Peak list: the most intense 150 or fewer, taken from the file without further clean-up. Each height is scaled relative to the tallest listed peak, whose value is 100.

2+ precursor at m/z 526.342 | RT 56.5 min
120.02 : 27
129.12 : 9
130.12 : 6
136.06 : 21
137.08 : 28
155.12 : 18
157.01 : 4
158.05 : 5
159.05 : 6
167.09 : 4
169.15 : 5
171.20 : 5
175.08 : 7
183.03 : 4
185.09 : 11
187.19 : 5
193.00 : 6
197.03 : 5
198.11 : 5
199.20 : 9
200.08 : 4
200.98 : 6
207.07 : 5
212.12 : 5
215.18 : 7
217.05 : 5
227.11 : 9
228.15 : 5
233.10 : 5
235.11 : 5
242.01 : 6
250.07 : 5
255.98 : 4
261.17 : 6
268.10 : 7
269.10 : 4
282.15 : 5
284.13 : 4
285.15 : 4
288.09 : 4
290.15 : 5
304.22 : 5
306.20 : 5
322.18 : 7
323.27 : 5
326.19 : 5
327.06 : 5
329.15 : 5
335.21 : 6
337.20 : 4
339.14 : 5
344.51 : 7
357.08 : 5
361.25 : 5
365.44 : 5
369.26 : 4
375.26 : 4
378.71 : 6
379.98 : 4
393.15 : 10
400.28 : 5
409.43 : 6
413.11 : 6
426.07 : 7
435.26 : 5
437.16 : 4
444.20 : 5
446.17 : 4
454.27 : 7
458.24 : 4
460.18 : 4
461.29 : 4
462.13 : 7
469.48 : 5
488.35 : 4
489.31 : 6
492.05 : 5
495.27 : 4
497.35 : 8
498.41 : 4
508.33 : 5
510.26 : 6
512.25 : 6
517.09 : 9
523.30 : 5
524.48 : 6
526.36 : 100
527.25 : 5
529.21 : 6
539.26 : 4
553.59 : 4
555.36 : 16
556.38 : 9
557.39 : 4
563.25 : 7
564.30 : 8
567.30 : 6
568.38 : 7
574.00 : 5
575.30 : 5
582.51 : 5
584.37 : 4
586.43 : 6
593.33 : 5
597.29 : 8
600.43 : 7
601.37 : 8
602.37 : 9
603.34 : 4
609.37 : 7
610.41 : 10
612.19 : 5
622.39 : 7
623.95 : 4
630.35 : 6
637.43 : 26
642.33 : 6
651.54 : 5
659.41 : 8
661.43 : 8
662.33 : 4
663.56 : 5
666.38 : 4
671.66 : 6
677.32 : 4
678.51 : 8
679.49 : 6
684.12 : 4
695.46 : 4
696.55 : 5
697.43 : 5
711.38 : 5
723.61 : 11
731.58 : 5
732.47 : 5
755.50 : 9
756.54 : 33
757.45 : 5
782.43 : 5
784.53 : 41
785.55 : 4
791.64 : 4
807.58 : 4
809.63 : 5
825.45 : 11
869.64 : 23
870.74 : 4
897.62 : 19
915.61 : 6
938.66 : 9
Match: IIR[Label:13C(6)15N(4)]PFFLK[Label:13C(6)15N(2)]
Reliability: 0.99
Not ruled out: n/a
Explained intensity: 19%; Cleavages seen: 6 of 7; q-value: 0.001; Protein match: Receptor expression-enhancing protein 5 (REEP5, Q00765); Organism: Homo sapiens; Observed mass: 1050.669 Da; Order not shown by the fragments: P4-F5
Annotation: 120.02 Imm-F, 137.08 y1-H2O, 155.12 y1, 199.20 a2, 227.11 b2, 375.26 b3-H2O, 637.43 b5, 659.41 y5, 784.53 b6, 785.55 b6 iso1, 825.45 y6, 897.62 b7, 938.66 y7

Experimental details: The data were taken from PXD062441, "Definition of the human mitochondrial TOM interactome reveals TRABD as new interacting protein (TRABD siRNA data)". The sample originates from Homo sapiens. Digestion was done with trypsin. Acquisition details: instrument Orbitrap Ascend, fragmentation HCD. Fragment masses are of low resolution, good to about 0.5 m/z.